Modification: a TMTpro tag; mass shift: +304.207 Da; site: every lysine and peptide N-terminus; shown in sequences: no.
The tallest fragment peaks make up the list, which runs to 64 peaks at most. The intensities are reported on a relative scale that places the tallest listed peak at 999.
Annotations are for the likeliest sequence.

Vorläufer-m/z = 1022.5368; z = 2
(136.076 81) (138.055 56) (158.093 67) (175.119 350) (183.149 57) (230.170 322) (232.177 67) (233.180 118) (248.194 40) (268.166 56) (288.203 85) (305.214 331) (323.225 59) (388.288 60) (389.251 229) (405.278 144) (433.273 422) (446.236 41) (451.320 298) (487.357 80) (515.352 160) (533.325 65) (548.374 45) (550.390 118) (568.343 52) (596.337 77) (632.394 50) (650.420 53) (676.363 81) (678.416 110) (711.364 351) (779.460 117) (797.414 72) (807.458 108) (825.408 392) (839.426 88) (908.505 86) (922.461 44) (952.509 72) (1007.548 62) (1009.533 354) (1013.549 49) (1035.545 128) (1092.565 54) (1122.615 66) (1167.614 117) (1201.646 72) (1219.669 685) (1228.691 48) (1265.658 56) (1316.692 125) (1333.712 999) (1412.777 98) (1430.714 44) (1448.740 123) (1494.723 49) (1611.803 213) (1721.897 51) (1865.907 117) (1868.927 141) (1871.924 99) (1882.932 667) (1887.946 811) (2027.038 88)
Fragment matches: 175.119 -> y1, 288.203 -> y2, 389.251 -> y3, 676.363 -> y6, 839.426 -> y7, 952.509 -> y8, 1009.533 -> y9, 1122.615 -> y10, 1219.669 -> y11, 1333.712 -> y12, 1448.740 -> y13, 1611.803 -> y14, 433.273 -> b1, 596.337 -> b2, 711.364 -> b3, 825.408 -> b4, 922.461 -> b5, 1035.545 -> b6, 1092.565 -> b7, 158.093 -> y1-NH3, 1316.692 -> y12-NH3, 405.278 -> a1, 568.343 -> a2, 797.414 -> a4, 1007.548 -> a6, 268.166 -> internal PIG, 136.076 -> imm. Y, 305.214 -> cleaved tag
Sequence: QYN[Deamidated]NPIGLYSAETLR
Reliability: 99%
Modified residues: deamidation on N3 | Formula: C85[13C]7H143N21[15N]2O29 | Monoisotopic mass: 2043.0598 Da | Error: -0.3 ppm | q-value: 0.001 | Observed mass: 2043.059 Da | Order taken from the database: S10-E12

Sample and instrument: The sample derives from Homo sapiens. Protease: trypsin. Measurements were performed with Q Exactive HF-X as the instrument. Processing: isotope clusters collapsed and converted to charge 1; other peaks left as measured.